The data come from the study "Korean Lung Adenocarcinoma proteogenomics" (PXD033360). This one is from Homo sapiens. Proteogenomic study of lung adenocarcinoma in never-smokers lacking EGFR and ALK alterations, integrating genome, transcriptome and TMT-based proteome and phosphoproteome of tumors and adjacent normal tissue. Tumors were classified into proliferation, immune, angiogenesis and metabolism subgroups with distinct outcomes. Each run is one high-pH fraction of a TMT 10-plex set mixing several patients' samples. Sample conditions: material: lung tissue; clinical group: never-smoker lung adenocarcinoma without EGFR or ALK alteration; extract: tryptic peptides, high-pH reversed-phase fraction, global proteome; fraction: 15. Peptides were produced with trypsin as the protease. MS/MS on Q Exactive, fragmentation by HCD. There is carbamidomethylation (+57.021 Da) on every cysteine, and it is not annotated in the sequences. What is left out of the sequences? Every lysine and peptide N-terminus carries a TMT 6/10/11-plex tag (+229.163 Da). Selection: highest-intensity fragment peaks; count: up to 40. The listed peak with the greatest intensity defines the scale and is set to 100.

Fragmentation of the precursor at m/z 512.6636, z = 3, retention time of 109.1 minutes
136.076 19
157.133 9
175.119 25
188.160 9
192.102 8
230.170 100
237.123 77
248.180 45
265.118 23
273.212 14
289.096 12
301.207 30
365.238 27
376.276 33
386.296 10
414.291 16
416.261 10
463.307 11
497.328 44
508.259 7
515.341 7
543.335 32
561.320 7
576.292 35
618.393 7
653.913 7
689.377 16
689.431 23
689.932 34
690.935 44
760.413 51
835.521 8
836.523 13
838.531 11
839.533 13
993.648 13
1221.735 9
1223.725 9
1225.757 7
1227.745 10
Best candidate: AIEPYKK
Confidence in the match: probable
Chemical formula: C64[13C]12H125N12[15N]3O17; Calculated monoisotopic mass: 1534.9691 Da; Error: -0.1 ppm; Intensity explained: 37%; Bond coverage: 4 of 6; Source protein: BCL2/adenovirus E1B 19 kDa protein-interacting protein 2 (BNIP2, Q12982); Position in protein: 146-152
Assigned peaks: [(376.28, "y1 +K"), (993.65, "y4 +PYK"), (497.33, "y4^2+"), (618.39, "y6^2+ +IE"), (301.21, "b1 +A"), (414.29, "b2 +I"), (543.34, "b3 +E"), (273.21, "a1"), (386.30, "a2"), (515.34, "a3"), (136.08, "imm. Y"), (230.17, "whole tag")]